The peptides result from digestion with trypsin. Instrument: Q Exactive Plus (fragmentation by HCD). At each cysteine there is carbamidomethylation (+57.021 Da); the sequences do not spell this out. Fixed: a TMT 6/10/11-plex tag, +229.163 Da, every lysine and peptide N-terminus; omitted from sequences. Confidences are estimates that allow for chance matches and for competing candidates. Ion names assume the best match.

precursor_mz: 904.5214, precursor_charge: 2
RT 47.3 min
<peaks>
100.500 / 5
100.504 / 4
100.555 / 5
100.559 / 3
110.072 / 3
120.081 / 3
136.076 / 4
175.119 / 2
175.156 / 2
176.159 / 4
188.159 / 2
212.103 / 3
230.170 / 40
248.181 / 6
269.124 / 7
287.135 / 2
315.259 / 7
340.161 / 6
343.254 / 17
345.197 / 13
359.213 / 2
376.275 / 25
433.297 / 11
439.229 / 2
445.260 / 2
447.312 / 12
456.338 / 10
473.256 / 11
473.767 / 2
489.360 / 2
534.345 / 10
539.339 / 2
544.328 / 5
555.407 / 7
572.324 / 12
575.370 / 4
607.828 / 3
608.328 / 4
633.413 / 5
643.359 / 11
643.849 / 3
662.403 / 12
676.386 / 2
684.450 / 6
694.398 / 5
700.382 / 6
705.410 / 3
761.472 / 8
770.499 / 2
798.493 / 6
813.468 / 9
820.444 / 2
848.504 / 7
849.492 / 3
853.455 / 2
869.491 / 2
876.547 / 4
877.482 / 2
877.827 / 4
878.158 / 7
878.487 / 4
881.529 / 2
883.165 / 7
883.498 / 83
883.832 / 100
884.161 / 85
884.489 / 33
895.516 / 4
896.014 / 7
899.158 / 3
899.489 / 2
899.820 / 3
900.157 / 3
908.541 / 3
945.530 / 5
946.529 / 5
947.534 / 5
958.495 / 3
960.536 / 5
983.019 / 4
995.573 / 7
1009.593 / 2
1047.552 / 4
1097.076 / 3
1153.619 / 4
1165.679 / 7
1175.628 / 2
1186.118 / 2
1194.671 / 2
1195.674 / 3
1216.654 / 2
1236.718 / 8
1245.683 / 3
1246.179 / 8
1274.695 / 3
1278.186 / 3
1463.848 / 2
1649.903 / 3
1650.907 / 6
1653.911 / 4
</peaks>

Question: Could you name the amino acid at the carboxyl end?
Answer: Lysine (K)

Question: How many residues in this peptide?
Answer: Number of residues: 13.

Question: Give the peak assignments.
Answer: 120.081 Imm-F, 230.170 tag ion, 345.197 b1+, 376.275 y1+, 433.297 y2+, 445.260 a2+, 473.256 b2+, 534.345 y3+, 544.328 a3+, 572.324 b3+, 633.413 y4+, 643.359 b4+, 700.382 b5+, 761.472 y5+, 813.468 b6+, 848.504 y6+, 895.516 prec-H2O++, 896.014 prec-NH3++, 960.536 b7+, 995.573 y7+, 1165.679 y9+, 1175.628 b9+, 1236.718 y10+, 1274.695 b10+, 1463.848 y12+

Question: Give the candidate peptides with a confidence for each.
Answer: DQVAGLFSQVTGK
Chance of being right: 99%